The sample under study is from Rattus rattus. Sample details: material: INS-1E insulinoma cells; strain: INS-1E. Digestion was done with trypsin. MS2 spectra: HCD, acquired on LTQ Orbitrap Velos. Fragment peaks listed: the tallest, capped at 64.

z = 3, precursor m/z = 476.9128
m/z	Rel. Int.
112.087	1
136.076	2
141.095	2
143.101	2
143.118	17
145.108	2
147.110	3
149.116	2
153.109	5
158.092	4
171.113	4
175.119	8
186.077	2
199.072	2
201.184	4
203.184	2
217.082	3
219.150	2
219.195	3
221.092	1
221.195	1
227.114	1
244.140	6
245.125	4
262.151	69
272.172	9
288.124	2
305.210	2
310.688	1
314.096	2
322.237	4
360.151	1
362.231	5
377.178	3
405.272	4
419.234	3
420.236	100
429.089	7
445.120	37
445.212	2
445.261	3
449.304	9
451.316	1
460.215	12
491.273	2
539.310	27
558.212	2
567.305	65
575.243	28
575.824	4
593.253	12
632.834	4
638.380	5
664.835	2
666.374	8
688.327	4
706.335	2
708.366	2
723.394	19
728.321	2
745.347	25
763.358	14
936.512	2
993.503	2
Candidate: [iTRAQ8plex]-DFVGLDTDSR (prob. 99%)
Chemical formula: C54[13C]7H97N16[15N]O22; Backbone bonds with an ion: 8 of 9
Fragment assignments: y1 at 175.119 | y2 at 262.151 | y3 at 377.178 | y5 at 593.253 | y6 at 706.335 | y7 at 763.358 | b1 at 420.236 | b2 at 567.305 | b3 at 666.374 | b4 at 723.394 | y1-NH3 at 158.092 | y2-H2O at 244.140 | y2-NH3 at 245.125 | y3-NH3 at 360.151 | y4-H2O at 460.215 | y5-H2O at 575.243 | y5-H2O++ at 288.124 | y6-H2O at 688.327 | y7-H2O at 745.347 | a2 at 539.310 | a3 at 638.380 | internal GL-CO at 143.118 | internal GL at 171.113 | internal DT-H2O at 199.072 | internal DT at 217.082 | imm. R-NH3 at 112.087 | tag ion at 305.210